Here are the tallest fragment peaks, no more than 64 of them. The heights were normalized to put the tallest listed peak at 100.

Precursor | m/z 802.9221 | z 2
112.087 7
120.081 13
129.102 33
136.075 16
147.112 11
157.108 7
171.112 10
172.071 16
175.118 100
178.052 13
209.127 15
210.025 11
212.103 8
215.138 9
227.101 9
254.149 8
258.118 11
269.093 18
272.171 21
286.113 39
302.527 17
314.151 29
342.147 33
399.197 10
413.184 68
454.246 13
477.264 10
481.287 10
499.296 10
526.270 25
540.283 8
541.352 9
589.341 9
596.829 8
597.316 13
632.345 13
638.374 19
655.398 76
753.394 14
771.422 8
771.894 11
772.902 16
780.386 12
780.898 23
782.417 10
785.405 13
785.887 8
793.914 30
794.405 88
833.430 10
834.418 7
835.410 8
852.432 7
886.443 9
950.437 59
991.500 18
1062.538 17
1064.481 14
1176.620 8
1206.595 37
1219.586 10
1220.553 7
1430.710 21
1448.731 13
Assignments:
Imm-R-17: 112.087
y1-18: 157.108
y1: 175.118
int. NP: 212.103
a2: 314.151
b2: 342.147
b3: 413.184
y7^2: 454.246
int. NPLR: 481.287
b4: 526.270
y9^2: 540.283
y4: 541.352
y10^2: 596.829
y11^2: 632.345
y5-17: 638.374
y5: 655.398
y6-17: 753.394
precursor-18^2: 793.914
precursor-17^2: 794.405
b7: 835.410
b8: 950.437
y8-17: 991.500
y9-17: 1062.538
b9: 1064.481
b12: 1430.710
First choice: C[Nethylmaleimide]LALATHDNPLRR (99%)
Modifications: N-ethylmaleimide on C1; Theoretical neutral mass: 1603.8253 Da; Precursor error: +2.7 ppm; Intensity explained: 57%; Bond coverage: 8 of 12; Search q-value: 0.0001

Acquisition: The sample is from Rattus norvegicus. Recorded for this sample: material: cardiac mitochondria; treatment: ex vivo ischemia-reperfusion; medium: hyperglycemic Krebs-Henseleit buffer. Digestion enzyme: trypsin. Source instrument: Q Exactive HF.